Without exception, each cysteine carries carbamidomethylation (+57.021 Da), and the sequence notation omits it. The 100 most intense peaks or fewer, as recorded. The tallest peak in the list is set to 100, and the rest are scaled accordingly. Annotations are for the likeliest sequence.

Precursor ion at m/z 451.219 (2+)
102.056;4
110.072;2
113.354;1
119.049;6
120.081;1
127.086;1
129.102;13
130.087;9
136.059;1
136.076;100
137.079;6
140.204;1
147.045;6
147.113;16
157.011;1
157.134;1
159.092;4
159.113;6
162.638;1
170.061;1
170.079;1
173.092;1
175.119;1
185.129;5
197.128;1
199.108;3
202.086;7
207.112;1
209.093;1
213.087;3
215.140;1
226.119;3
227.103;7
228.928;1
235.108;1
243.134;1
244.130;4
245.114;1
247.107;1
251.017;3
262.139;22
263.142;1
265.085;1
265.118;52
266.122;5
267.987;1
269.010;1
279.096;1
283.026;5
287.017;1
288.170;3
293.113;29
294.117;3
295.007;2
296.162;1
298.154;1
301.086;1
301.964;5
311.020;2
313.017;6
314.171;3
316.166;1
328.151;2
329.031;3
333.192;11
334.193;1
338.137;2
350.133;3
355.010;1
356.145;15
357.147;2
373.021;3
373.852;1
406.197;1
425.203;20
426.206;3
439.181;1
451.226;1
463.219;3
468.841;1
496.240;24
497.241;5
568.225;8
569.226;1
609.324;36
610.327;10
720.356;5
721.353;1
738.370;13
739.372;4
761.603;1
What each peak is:
mz,ion
147.113,y1 +K
262.139,y2 +D
425.203,y3 +Y
496.240,y4 +A
609.324,y5 +I
738.370,y6 +E
293.113,b2 +YE
406.197,b3 +I
129.102,y1-H2O
130.087,y1-NH3
244.130,y2-H2O
245.114,y2-NH3
296.162,y5-H2O++
720.356,y6-H2O
265.118,a2
157.134,IA-CO internal
185.129,IA internal
207.112,AY-CO internal
215.140,EI-CO internal
235.108,AY internal
243.134,EI internal
279.096,YD internal
314.171,EIA internal
350.133,AYD internal
463.219,IAYD internal
102.056,imm E
136.076,imm Y
137.079,imm Y isotope
263.142,y2 isotope
266.122,a2 isotope
294.117,b2 isotope
426.206,y3 isotope
497.241,y4 isotope
610.327,y5 isotope
721.353,y6-H2O isotope
739.372,y6 isotope
Peptide: YEIAYDK, 0.99
Formula: C42H60N8O14
Monoisotopic mass: 900.4229 Da
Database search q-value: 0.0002
Observed mass: 900.423 Da
Residues the ladder does not order: none

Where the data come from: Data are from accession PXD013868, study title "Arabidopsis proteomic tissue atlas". The sample material stems from Arabidopsis thaliana. Sample conditions: strain: Columbia-0; genotype: wild type. enzyme=trypsin. Spectra were acquired by HCD fragmentation; the instrument was Q Exactive HF.